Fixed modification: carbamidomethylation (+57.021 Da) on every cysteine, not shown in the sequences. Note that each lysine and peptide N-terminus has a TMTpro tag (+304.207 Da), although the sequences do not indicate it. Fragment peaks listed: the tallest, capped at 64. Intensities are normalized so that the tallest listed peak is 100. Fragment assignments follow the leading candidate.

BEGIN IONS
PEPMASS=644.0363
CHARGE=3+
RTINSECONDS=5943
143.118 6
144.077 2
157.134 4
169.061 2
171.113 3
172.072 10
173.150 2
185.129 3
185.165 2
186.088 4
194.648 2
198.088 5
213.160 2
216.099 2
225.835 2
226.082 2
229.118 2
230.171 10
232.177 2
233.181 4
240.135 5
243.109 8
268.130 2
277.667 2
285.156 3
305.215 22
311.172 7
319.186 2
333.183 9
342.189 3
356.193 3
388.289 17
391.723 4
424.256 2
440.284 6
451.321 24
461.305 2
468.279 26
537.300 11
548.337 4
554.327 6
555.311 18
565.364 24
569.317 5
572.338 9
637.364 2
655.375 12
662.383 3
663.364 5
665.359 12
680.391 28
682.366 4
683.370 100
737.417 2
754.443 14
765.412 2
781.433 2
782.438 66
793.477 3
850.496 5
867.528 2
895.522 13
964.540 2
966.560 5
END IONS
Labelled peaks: y1 451.321 | y2 565.364 | y3 680.391 | y4 793.477 | y5 850.496 | y6 964.540 | b1 468.279 | b2 555.311 | b3 683.370 | b4 782.438 | b5 895.522 | b6 966.560 | y2-NH3 548.337 | y3-H2O 662.383 | y3-NH3 663.364 | b2-H2O 537.300 | b3-H2O 665.359 | b4-NH3 765.412 | a1 440.284 | a3 655.375 | a4 754.443 | a5 867.528 | int GL-CO 143.118 | int NG-CO 144.077 | int LA-CO 157.134 | int GL 171.113 | int NG 172.072 | int LA 185.129 | int VL-CO 185.165 | int AN 186.088 | int SQ-H2O 198.088 | int VL 213.160 | int SQ 216.099 | int LD 229.118 | int ANG 243.109 | int NGL 285.156 | int LANG 356.193 | tag ion 305.215
Candidates, best first:
1. YSQVLANGLDNK	almost certain
Modified residues: only the fixed ones
Molecular formula: C73[13C]14H142N18[15N]4O26
Precursor mass error: +2.8 ppm
Explained intensity: 81%
Bond coverage: 11 of 11
Order taken from the database: none

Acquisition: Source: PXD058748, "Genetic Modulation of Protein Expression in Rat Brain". The sample comes from Rattus norvegicus. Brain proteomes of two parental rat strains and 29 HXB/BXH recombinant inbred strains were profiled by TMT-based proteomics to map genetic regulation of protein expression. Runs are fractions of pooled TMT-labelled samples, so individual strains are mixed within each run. Sample details: material: whole brain. The sample was digested using trypsin. The instrument in this experiment was Orbitrap Fusion; ions were fragmented by HCD.